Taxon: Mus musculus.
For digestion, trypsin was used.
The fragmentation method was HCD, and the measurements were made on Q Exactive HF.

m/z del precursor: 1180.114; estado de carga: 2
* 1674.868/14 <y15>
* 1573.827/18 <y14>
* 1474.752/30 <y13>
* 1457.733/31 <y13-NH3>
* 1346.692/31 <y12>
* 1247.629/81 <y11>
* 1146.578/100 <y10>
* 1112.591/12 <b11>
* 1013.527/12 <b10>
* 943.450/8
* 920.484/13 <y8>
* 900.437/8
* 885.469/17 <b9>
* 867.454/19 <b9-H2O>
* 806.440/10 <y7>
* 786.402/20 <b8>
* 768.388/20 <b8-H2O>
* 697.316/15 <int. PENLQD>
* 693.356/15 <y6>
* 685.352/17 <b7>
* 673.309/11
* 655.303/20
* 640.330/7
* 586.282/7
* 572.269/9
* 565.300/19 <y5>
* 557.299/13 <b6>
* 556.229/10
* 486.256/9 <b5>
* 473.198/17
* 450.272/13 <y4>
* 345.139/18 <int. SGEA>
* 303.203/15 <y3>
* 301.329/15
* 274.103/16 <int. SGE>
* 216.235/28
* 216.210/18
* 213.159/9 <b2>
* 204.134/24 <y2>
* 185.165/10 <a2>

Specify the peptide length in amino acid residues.
It contains 22 residues.

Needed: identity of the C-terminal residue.
K, lysine.

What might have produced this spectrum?
1) IVSGEAQTVQVTPENLQDFVGK | 0.99

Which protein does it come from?
Lon protease homolog, mitochondrial (Lonp1, Q8CGK3), residues 716 to 737.

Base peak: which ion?
m/z 1146.578 corresponds to y10, i.e. the last 10 residues (PENLQDFVGK), charge 1+.

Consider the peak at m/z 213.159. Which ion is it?
The peak at m/z 213.159 is the ion b2, which here means the first 2 residues (IV), charge 1+.